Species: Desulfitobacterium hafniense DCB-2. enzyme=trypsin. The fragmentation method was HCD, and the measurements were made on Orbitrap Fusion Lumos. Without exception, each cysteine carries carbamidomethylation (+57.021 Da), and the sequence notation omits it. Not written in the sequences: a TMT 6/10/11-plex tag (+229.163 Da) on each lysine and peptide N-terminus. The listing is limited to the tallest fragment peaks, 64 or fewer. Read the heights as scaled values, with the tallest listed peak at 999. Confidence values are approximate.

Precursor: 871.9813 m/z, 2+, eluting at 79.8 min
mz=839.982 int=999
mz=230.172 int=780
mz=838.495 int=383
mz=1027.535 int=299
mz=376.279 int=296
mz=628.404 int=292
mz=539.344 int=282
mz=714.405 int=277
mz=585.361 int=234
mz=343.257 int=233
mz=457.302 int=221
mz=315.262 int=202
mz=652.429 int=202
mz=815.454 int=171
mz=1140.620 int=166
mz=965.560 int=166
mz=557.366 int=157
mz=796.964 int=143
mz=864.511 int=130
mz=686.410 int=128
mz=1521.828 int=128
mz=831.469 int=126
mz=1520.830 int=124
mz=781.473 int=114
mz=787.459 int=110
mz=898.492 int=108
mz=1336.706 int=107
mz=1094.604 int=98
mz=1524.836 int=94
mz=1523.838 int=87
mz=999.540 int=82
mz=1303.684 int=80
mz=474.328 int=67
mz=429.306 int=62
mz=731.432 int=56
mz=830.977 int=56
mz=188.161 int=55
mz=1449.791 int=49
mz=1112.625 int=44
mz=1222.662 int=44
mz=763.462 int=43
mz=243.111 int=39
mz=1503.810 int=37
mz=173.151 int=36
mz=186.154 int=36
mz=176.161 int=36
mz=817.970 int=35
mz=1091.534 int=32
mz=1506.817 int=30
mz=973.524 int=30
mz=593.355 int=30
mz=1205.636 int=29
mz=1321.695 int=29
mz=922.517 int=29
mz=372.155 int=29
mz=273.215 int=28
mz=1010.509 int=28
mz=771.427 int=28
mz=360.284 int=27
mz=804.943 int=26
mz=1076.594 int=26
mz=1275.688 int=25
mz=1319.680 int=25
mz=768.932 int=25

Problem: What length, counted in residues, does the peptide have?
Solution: 10 residues in total.

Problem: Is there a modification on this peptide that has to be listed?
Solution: Yes; oxidation on M6.

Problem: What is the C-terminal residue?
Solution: The residue is lysine (K).

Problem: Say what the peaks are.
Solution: 376.28 [y1 +K] | 539.34 [y2 +Y] | 652.43 [y3 +L] | 781.47 [y4 +E] | 343.26 [b1 +L] | 457.30 [b2 +N] | 585.36 [b3 +Q] | 714.41 [b4 +E] | 815.45 [b5 +T] | 1091.53 [b7 +M[Oxidation]E] | 763.46 [y4-H2O] | 864.51 [y5-CH4SO] | 965.56 [y6-CH4SO] | 1094.60 [y7-CH4SO] | 1222.66 [y8-CH4SO] | 1336.71 [y9-CH4SO] | 898.49 [b6-CH4SO] | 1027.54 [b7-CH4SO] | 1140.62 [b8-CH4SO] | 1303.68 [b9-CH4SO] | 315.26 [a1] | 429.31 [a2] | 557.37 [a3] | 686.41 [a4] | 787.46 [a5] | 839.98 [parent-CH4SO++] | 372.16 [NQE internal] | 230.17 [intact tag]

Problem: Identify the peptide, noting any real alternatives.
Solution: LNQETM[Oxidation]ELYK - 99%

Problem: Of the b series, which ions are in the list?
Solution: b1, b2, b3, b4, b5 and b7.